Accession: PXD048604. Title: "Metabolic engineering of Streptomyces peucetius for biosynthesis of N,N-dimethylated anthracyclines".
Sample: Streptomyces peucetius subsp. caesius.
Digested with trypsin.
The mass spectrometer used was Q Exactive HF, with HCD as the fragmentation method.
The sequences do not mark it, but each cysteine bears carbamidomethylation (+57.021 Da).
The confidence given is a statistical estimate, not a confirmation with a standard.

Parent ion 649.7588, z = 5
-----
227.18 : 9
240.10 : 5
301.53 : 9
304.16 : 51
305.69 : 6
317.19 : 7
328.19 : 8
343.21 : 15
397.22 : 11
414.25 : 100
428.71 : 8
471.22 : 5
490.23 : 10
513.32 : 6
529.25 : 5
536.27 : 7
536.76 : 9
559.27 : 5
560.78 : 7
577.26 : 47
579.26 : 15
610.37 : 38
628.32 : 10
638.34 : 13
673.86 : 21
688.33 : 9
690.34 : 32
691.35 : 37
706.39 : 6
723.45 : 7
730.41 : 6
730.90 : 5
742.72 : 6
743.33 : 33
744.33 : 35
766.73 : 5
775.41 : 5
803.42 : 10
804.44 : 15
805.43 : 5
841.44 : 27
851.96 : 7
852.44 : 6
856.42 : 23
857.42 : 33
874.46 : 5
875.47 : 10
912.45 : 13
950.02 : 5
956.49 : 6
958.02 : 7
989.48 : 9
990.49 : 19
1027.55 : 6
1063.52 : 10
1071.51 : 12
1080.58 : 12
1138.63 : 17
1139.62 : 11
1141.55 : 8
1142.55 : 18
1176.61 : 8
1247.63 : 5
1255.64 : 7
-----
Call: LLAVNDRADVAHAIGADVLHLGQGDLPVPAAR
Assignment confidence: 90%
Modifications: none
Precursor error: +3.1 ppm
Intensity explained: 33%
Bonds covered: 13 of 31
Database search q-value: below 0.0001
Neutral mass: 3243.758 Da
Stretches of unproven order: A3-A11, G15-D17, V18-L19, H20-L21, G22-D25, A30-R32
Fragment annotation: [(227.18, "b2"), (305.69, "y6++"), (317.19, "y3"), (328.19, "internal DVL"), (397.22, "y4-NH3"), (414.25, "y4"), (513.32, "y5"), (610.37, "y6"), (638.34, "b12++"), (673.86, "b13++"), (723.45, "y7"), (730.41, "b14++"), (841.44, "b25+++"), (851.96, "b17++"), (950.02, "y19++"), (958.02, "b19++"), (1080.58, "y11"), (1138.63, "b11")]
Apparently also in the isolation window: ARGEDVDLVDALLSADER (3+, m/z 648.66): y2 304.16, y4 490.23, y5 577.26, y6 690.34, b7 743.33, y7 803.42, b8 856.42, y8 874.46, b11 1141.55